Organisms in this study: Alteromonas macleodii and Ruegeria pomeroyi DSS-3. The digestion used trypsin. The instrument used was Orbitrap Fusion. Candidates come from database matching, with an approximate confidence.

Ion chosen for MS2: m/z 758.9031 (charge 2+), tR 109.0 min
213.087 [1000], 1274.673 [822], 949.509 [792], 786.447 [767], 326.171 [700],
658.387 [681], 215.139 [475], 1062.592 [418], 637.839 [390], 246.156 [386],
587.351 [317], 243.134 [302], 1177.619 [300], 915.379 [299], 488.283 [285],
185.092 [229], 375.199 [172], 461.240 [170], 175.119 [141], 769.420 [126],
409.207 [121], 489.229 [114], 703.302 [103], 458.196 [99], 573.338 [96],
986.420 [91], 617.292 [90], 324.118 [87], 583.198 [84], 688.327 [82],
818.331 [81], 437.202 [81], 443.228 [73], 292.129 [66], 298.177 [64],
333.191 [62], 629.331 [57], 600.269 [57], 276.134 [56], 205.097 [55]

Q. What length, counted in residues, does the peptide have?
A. 13 residues.

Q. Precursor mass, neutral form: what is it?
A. 1515.792 Da, which is the difference m/z − 1.00728 multiplied by 2.

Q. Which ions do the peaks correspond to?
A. 175.119 y1; 246.156 y2; 375.199 y3; 488.283 y4; 587.351 y5; 658.387 y6; 786.447 y7; 949.509 y8; 1062.592 y9; 1177.619 y10; 1274.673 y11; 637.839 y11 2+; 243.134 b2; 769.420 y7-NH3; 629.331 y11-NH3 2+; 437.202 b4-H2O; 215.139 a2; 185.092 internal-PD-CO; 213.087 internal-PD; 292.129 internal-YQ; 326.171 internal-PDL; 617.292 internal-PDLYQ; 688.327 internal-PDLYQA

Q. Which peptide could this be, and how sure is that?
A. IEPDLYQAVLEAR, confident

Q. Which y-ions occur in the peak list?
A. y1, y2, y3, y4, y5, y6, y7, y8, y9, y10 and y11.

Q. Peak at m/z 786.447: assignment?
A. m/z 786.447 corresponds to y7, i.e. the last 7 residues (QAVLEAR), charge 1+.